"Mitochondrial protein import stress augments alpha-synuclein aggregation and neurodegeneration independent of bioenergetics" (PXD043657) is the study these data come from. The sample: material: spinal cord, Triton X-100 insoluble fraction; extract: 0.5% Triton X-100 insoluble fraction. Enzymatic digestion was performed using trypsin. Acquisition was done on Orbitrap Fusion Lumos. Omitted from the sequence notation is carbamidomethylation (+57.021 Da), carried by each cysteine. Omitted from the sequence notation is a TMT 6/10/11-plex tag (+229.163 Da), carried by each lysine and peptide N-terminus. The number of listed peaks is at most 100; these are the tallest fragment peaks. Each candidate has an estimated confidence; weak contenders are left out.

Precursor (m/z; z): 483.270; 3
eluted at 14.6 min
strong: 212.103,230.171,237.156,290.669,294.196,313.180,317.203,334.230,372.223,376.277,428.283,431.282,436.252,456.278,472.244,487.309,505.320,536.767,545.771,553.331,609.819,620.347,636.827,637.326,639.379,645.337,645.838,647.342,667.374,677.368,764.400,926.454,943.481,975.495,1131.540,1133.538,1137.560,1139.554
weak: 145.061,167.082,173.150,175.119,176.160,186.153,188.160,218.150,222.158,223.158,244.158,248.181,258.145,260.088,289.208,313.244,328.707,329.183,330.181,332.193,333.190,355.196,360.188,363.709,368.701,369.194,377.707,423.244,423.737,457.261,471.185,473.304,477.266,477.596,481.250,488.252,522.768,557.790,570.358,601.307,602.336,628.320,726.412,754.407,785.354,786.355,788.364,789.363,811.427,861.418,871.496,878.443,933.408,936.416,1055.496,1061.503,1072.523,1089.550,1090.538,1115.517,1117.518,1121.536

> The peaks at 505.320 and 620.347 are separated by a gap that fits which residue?
The distance between the peaks is 115.027, which fits the residue mass of aspartate (D), 115.027.

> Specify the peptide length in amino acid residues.
It has 9 residues.

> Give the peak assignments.
y1+ 376.28; y2+ 505.32; y3+ 620.35; y4+ 677.37; y5+ 764.40; y6+ 878.44; y7+ 975.50; y7++ 488.25; b1+ 317.20; b2+ 473.30; b2++ 237.16; b3+ 570.36; b7+ 943.48; b7++ 472.24; b8+ 1072.52; b8++ 536.77; y2-H2O+ 487.31; y2-H2O++ 244.16; y3-H2O+ 602.34; y4-H2O++ 330.18; y6-NH3+ 861.42; y8-NH3++ 557.79; b2-NH3+ 456.28; b3-NH3+ 553.33; b4-NH3+ 667.37; b5-NH3+ 754.41; b5-NH3++ 377.71; b6-NH3+ 811.43; b7-NH3+ 926.45; b8-NH3+ 1055.50; a1+ 289.21; prec-H2O+++ 477.27; prec-NH3+++ 477.60; int. SG 145.06; int. PN 212.10; int. SGD 260.09; int. PNSGD 471.19; cleaved tag 230.17

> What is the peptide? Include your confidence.
SRPNSGDEK
Chance of being right: 99%

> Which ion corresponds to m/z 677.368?
Ion: y4+. m/z: 677.368. Corresponds to the last 4 residues (GDEK), charge 1+.

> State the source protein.
Cytokine-like nuclear factor N-PAC (Glyr1, Q922P9), residues 118 to 126.

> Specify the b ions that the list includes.
b1, b2, b3, b7 and b8.